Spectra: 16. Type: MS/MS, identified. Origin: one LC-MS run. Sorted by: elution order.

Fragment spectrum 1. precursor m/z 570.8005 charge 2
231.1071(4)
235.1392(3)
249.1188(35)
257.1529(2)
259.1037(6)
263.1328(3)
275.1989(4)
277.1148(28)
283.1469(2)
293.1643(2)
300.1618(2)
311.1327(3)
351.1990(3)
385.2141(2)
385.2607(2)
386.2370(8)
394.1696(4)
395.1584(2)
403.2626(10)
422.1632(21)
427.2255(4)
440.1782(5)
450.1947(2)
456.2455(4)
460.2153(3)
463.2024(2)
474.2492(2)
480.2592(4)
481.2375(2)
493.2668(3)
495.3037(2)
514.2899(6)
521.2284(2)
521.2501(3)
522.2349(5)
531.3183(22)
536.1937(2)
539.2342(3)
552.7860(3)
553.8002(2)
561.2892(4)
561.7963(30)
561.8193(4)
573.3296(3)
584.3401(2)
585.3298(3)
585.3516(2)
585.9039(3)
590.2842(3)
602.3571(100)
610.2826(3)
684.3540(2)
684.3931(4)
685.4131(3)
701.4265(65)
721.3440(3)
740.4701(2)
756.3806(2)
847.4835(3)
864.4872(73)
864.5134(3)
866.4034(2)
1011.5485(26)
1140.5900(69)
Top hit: EFYVAQQKK, probability 0.99
Fragment ions: a2 (249.1188), b2-H2O (259.1037), b2 (277.1148), internal QQK (385.2141), y3-NH3 (386.2370), y3 (403.2626), b3-H2O (422.1632), internal VAQQ (427.2255), b3 (440.1782), internal FYVA (481.2375), y4-NH3 (514.2899), b4-H2O (521.2284), y4 (531.3183), precursor-H2O++ (561.7963), y5-NH3 (585.3298), y5 (602.3571), b5 (610.2826), y6-NH3 (684.3931), y6 (701.4265), y7 (864.4872), b7 (866.4034), y8 (1011.5485), precursor (1140.5900)

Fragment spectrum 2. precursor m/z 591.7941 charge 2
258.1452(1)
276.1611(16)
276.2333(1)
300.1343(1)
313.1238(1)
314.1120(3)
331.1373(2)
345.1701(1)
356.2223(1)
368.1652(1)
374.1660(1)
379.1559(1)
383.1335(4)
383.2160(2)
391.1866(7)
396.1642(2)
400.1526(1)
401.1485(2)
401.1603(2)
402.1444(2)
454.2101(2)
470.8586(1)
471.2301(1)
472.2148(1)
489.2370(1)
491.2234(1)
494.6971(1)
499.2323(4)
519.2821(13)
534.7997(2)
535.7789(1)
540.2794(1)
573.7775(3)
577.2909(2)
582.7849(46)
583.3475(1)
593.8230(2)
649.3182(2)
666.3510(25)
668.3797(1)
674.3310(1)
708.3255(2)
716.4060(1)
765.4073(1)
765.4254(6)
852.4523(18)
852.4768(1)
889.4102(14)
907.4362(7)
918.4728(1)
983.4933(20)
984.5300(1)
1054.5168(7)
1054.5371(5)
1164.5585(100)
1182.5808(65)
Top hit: QAMSVFKDTR, probability 0.99
Fragment ions: y2 (276.1611), b3-NH3 (314.1120), b3 (331.1373), y3-NH3 (374.1660), y6++ (383.2160), y3 (391.1866), b4-NH3 (401.1485), b8++ (454.2101), b5-H2O (499.2323), y4 (519.2821), precursor-H2O++ (582.7849), y5-NH3 (649.3182), y5 (666.3510), y6 (765.4254), y7 (852.4523), b8-H2O (889.4102), b8 (907.4362), y8 (983.4933), y9 (1054.5371), precursor (1182.5808)

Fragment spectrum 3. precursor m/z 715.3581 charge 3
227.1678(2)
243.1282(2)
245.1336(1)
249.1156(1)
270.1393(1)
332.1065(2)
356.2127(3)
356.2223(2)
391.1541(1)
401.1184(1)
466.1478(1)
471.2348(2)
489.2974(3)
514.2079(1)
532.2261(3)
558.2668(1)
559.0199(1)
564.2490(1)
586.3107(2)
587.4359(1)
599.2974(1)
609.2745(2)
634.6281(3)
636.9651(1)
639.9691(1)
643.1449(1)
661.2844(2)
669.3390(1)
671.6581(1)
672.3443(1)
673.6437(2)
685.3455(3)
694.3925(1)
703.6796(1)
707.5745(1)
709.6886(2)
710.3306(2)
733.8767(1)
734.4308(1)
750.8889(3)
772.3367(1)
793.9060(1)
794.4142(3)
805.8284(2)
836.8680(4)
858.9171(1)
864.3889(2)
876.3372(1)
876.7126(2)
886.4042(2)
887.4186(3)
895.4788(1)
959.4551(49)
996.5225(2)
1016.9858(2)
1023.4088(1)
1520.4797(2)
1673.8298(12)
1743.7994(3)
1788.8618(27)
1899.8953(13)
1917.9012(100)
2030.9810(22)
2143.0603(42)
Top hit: IIEDSSLNEFTYKDKDVK, probability 0.90
Fragment ions: internal EDS (332.1065), b3 (356.2223), y4 (489.2974), b5 (558.2668), y5-H2O (586.3107), y16+++ (639.9691), y11-NH3++ (685.3455), precursor-NH3+++ (709.6886), y13++ (793.9060), y7 (895.4788), y16++ (959.4551), y8 (996.5225), y14 (1673.8298), y15 (1788.8618), y16-H2O (1899.8953), y16 (1917.9012), y17 (2030.9810)

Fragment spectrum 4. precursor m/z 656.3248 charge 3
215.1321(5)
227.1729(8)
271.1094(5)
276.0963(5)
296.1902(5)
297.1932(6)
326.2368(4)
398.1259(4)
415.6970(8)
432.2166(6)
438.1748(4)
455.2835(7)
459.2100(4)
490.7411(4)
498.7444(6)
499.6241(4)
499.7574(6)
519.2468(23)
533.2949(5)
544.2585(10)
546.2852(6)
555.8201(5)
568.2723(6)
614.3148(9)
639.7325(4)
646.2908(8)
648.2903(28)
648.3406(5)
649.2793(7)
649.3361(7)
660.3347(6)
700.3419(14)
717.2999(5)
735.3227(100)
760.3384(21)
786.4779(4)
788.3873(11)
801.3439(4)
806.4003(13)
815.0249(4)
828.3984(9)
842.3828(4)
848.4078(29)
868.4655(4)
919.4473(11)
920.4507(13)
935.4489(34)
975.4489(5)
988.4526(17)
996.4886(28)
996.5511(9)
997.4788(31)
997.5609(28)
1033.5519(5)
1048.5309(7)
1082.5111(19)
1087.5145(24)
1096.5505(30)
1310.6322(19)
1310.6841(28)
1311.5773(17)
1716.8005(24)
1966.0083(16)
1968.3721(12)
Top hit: KYAGLDGTEIAISESQER, probability 0.85 / KYAGLDGTELAISESQER, probability 0.15
Fragment ions (first sequence): y7-H2O++ (415.6970), y3 (432.2166), y4 (519.2468), y5 (648.2903), b6 (648.3406), b13++ (660.3347), y6 (735.3227), b8-H2O (788.3873), b8 (806.4003), y7 (848.4078), y8 (919.4473), y8 M+1 (920.4507), b9 (935.4489), b10 (1048.5309)

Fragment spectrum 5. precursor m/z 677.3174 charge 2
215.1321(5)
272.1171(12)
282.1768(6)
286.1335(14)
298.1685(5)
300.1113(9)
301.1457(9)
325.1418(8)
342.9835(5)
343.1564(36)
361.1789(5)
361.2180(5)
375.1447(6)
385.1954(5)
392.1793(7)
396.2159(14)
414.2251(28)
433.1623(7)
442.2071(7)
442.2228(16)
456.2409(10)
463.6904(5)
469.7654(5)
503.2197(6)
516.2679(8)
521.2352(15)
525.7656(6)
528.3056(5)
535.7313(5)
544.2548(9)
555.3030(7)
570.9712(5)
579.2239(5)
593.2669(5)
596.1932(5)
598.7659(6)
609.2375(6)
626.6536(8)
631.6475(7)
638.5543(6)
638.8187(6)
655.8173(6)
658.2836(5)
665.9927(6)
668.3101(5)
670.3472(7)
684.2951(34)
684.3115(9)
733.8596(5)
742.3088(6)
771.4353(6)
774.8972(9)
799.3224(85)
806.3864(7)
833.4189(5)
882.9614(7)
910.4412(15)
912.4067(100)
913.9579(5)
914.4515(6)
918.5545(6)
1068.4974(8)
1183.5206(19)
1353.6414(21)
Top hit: AVDGVLDYC[Carbamidomethyl]VDK, probability 0.99
Fragment ions: b3 (286.1335), b4-H2O (325.1418), b4 (343.1564), internal LDY (392.1793), b5 (442.2228), y4-H2O (503.2197), y4 (521.2352), b6 (555.3030), precursor-H2O++ (668.3101), b7 (670.3472), y5 (684.2951), y6 (799.3224), y7 (912.4067), y9 (1068.4974), y10 (1183.5206)

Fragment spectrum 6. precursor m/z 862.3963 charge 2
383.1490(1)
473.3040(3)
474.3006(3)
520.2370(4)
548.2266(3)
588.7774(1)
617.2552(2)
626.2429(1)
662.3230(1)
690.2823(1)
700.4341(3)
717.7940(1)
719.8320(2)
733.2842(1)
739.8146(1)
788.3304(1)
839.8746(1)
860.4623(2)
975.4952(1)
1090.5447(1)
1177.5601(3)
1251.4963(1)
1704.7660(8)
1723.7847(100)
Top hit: IGDDFSNDC[Carbamidomethyl]NIQVVK, probability 0.90
Fragment ions: b4-H2O (383.1490), y4 (473.3040), a5 (520.2370), b5 (548.2266), y10++ (588.7774), b6-H2O (617.2552), y11++ (662.3230), y6 (700.4341), y12++ (719.8320), y7 (860.4623), y8 (975.4952), b11 (1251.4963), precursor (1723.7847)

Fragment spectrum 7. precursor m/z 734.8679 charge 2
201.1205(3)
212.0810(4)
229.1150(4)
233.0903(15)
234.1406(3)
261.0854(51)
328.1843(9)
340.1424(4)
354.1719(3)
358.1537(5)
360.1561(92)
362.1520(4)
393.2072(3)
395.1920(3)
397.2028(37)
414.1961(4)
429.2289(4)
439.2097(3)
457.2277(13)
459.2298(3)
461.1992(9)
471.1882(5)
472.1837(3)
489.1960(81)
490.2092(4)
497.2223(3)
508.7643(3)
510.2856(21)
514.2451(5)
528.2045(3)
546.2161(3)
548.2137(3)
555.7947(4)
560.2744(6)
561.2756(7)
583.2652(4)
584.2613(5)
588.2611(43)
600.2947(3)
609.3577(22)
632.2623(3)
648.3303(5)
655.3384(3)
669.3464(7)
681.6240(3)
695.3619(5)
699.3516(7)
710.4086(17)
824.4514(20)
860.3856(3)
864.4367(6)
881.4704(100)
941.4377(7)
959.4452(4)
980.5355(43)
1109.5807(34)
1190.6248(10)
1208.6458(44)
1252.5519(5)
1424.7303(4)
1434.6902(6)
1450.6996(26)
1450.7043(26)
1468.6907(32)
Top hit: MEVEVGNTVIYSK, probability 0.99
Fragment ions: internal TV (201.1205), internal EV (229.1150), a2 (233.0903), y2 (234.1406), b2 (261.0854), internal VEV (328.1843), b3 (360.1561), y3 (397.2028), internal EVEV (457.2277), b4-H2O (471.1882), b4 (489.1960), y4 (510.2856), a5 (560.2744), b5 (588.2611), y5 (609.3577), y12++ (669.3464), y6 (710.4086), y7 (824.4514), b8 (860.3856), y8-NH3 (864.4367), y8 (881.4704), b9-H2O (941.4377), b9 (959.4452), y9 (980.5355), y10 (1109.5807), y11-H2O (1190.6248), y11 (1208.6458)

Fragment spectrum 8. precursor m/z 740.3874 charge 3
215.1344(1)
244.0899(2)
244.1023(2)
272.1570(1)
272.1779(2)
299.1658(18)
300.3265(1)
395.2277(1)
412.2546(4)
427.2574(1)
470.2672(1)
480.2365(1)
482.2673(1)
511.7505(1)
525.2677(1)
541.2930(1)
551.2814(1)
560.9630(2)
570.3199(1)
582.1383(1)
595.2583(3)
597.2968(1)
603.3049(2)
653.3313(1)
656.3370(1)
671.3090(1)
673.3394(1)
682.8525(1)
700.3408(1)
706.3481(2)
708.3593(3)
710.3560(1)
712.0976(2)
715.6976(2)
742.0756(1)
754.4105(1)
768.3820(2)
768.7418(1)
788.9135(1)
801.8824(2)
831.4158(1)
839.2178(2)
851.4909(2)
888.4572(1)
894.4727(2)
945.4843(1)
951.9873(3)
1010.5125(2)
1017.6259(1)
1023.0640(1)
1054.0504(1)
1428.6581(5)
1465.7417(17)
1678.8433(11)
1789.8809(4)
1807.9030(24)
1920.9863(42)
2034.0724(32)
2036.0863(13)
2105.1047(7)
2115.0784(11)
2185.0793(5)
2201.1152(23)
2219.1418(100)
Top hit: NALLENVTLDKDGKIDFADK, probability 0.90
Fragment ions: internal EN (244.0899), b3 (299.1658), b4-NH3 (395.2277), b4 (412.2546), y4 (480.2365), b5 (541.2930), y12++ (682.8525), y6 (708.3593), b7 (754.4105), y15-NH3++ (831.4158), y17-H2O++ (951.9873), y13 (1465.7417), y15 (1678.8433), y16-H2O (1789.8809), y16 (1807.9030), y17 (1920.9863), y18 (2034.0724), y19 (2105.1047), precursor (2219.1418)

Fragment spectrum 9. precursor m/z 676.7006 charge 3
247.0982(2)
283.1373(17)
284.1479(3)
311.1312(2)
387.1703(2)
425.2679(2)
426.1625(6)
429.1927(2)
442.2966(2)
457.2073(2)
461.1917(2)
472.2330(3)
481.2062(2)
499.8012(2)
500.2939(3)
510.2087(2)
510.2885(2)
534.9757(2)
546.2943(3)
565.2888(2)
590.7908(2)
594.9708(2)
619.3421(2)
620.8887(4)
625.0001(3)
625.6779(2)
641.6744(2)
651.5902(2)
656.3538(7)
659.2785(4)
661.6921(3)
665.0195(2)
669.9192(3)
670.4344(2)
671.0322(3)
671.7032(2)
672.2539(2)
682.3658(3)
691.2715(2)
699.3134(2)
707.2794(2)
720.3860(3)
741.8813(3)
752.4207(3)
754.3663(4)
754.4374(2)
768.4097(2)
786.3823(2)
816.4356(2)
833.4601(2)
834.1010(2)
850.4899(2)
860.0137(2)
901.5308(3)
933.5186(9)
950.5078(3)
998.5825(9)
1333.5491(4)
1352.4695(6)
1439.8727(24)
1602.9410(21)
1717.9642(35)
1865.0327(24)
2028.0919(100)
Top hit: YFDYTVKLPVKEDVIAK, probability 0.90
Fragment ions: b3 (426.1625), internal TVKL (442.2966), y9++ (499.8012), y6-H2O (656.3538), y12++ (669.9192), precursor-NH3+++ (671.0322), y15-H2O++ (850.4899), y8 (901.5308), y9 (998.5825), y13 (1439.8727), y14 (1602.9410), y15 (1717.9642), y16 (1865.0327), precursor (2028.0919)

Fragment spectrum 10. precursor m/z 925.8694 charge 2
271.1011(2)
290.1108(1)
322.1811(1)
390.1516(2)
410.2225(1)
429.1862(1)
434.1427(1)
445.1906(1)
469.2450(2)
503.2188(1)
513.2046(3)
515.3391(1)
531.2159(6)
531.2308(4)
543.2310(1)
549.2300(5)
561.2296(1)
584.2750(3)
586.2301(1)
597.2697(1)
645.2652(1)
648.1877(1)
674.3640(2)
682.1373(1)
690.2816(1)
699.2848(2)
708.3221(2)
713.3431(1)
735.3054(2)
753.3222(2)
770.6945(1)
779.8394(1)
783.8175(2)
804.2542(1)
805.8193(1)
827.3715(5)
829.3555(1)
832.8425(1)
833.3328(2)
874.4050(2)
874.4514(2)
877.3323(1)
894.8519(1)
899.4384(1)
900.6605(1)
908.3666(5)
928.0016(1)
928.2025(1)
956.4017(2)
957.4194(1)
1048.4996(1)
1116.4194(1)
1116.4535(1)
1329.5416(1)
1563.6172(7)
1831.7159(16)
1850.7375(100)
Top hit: WTSSSWC[Carbamidomethyl]EDQDFFR, probability 0.99
Fragment ions: y2 (322.1811), b5-H2O (531.2159), b5 (549.2300), y4 (584.2750), b6 (735.3054), y6 (827.3715), y13++ (832.8425), b7-H2O (877.3323), y7 (956.4017), y8 (1116.4535), y12 (1563.6172), precursor (1850.7375)

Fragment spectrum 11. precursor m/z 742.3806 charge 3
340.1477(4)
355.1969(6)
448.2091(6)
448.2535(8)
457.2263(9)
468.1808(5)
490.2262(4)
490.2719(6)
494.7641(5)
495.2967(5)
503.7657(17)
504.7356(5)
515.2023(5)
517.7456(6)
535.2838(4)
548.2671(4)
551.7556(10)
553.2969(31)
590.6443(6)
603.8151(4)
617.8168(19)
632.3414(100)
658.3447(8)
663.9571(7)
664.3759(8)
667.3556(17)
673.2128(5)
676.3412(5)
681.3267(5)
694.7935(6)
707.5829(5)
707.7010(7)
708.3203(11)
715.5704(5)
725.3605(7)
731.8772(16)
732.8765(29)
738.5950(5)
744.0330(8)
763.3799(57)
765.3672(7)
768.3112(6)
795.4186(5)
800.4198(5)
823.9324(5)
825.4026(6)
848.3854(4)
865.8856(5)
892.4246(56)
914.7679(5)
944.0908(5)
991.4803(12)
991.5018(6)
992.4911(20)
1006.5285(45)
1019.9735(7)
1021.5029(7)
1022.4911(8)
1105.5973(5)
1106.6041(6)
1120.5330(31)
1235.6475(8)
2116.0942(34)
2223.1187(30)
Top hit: ALIGAHTNDIVEVEMPSGIMK, probability 0.90
Fragment ions: internal PSGI (355.1969), y4 (448.2535), internal DIVE (457.2263), internal HTND (468.1808), b10-H2O++ (494.7641), b10++ (503.7657), y5 (535.2838), b11++ (553.2969), b12++ (617.8168), y6 (632.3414), b13-H2O++ (658.3447), b7 (664.3759), b13++ (667.3556), b14++ (731.8772), y7 (763.3799), y8 (892.4246), y9 (991.5018), b10 (1006.5285), b11 (1105.5973), b11 M+1 (1106.6041), y10 (1120.5330)

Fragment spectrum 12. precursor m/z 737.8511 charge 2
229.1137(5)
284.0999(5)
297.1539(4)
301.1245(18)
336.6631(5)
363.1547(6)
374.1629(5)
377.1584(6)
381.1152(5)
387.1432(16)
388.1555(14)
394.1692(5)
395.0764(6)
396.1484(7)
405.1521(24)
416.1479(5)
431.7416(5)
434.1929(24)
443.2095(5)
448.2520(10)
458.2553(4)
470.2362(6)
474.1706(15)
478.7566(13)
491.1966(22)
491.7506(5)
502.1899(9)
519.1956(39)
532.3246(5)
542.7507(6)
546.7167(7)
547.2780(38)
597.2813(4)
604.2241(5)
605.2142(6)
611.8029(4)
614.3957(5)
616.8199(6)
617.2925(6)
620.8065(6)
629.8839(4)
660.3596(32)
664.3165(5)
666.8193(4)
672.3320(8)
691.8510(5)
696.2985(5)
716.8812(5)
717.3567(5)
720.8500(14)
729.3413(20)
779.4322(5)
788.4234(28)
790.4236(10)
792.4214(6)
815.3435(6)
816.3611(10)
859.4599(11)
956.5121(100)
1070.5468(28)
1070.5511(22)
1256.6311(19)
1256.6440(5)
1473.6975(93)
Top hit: MSWNPAQILGSDR, probability 0.99
Fragment ions: internal PAQ (297.1539), internal WN (301.1245), a3 (377.1584), b3-H2O (387.1432), internal SWN (388.1555), b3 (405.1521), y4 (434.1929), y9-NH3++ (470.2362), y9++ (478.7566), b4 (519.1956), y5 (547.2780), y6 (660.3596), y12++ (672.3320), precursor-NH3++ (729.3413), y7 (788.4234), b7 (815.3435), y8 (859.4599), y9 (956.5121), y10 (1070.5511), y11 (1256.6440)

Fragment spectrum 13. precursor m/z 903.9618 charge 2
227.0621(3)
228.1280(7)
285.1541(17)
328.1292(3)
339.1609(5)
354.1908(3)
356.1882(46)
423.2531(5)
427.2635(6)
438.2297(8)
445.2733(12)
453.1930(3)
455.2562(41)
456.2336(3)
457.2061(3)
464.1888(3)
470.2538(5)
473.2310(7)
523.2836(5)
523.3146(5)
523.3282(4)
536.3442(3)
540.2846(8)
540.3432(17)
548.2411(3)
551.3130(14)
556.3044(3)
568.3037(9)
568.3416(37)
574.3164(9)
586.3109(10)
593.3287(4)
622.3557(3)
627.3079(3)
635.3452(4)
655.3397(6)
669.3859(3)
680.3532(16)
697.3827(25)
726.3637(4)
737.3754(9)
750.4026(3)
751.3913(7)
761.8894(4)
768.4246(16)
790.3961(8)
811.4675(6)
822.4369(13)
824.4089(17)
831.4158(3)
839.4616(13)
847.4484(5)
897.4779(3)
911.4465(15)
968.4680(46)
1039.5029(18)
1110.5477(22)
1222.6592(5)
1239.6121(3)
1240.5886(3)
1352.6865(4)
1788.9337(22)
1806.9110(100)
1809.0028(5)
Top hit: NLGAVLEAAGSSYENAIK, probability 0.99
Fragment ions: b3 (285.1541), b4-NH3 (339.1609), b4 (356.1882), y4-H2O (427.2635), b5-NH3 (438.2297), y4 (445.2733), b5 (455.2562), a6 (540.3432), b6-NH3 (551.3130), y5-H2O (556.3044), b6 (568.3416), y5 (574.3164), a7 (669.3859), b7-NH3 (680.3532), b7 (697.3827), y14++ (726.3637), y6 (737.3754), b8-H2O (750.4026), b8-NH3 (751.3913), y15++ (761.8894), b8 (768.4246), y16++ (790.3961), a9 (811.4675), b9-NH3 (822.4369), y7 (824.4089), b9 (839.4616), y8 (911.4465), y9 (968.4680), y10 (1039.5029), y11 (1110.5477), y13 (1352.6865), precursor (1806.9110)

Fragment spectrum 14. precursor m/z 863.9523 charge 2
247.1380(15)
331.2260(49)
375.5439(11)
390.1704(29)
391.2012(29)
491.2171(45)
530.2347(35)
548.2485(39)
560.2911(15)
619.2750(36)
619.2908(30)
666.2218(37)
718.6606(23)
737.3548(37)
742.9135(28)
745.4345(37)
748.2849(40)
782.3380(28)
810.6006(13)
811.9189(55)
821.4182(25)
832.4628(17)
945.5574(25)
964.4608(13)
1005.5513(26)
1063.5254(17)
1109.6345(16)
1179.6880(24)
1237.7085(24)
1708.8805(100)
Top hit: NQFTGAYLSVVESLAK, probability 0.99
Fragment ions: y3 (331.2260), b3 (390.1704), b4 (491.2171), b5-H2O (530.2347), b5 (548.2485), b6 (619.2908), y14++ (742.9135), y7 (745.4345), b7 (782.3380), y8 (832.4628), y9 (945.5574), b9-H2O (964.4608), b10-H2O (1063.5254)

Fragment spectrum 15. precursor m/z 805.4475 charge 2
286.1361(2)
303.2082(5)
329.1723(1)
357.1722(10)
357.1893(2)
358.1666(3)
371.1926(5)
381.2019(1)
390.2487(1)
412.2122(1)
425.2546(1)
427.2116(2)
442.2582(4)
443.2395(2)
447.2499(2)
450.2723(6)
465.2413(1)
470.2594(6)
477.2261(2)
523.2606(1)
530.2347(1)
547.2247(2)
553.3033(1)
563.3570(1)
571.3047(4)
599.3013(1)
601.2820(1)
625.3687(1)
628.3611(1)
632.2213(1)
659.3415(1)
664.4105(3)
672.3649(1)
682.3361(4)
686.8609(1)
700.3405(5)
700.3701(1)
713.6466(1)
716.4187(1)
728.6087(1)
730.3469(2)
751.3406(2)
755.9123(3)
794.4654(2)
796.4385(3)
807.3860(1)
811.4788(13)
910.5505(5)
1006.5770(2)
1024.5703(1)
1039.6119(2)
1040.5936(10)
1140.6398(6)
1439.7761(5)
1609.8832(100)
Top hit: VADAISEIFTLFKR, probability 0.99
Fragment ions: b3 (286.1361), y2 (303.2082), b4 (357.1722), internal ADAI (371.1926), y3 (450.2723), b5 (470.2594), y4 (563.3570), y5 (664.4105), y13++ (755.9123), y6-NH3 (794.4654), precursor-H2O++ (796.4385), y6 (811.4788), y9 (1140.6398), y12 (1439.7761), precursor (1609.8832)

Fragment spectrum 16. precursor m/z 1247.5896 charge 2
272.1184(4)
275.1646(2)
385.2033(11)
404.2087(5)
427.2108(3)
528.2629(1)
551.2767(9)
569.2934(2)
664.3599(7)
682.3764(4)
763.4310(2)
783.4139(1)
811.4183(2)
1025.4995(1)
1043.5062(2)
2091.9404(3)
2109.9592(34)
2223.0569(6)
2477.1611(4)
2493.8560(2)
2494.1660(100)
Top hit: DGVIPSLETMSENNEDVLFEAGK, probability 0.90
Fragment ions: b4 (385.2033), y4 (404.2087), internal PSLET (528.2629), y5 (551.2767), b6 (569.2934), y6 (664.3599), b7 (682.3764), y7 (763.4310), b8 (811.4183), b10-H2O (1025.4995), b10 (1043.5062), y19-H2O (2091.9404), y19 (2109.9592), y20 (2223.0569), precursor (2494.1660)

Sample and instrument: enzyme=trypsin.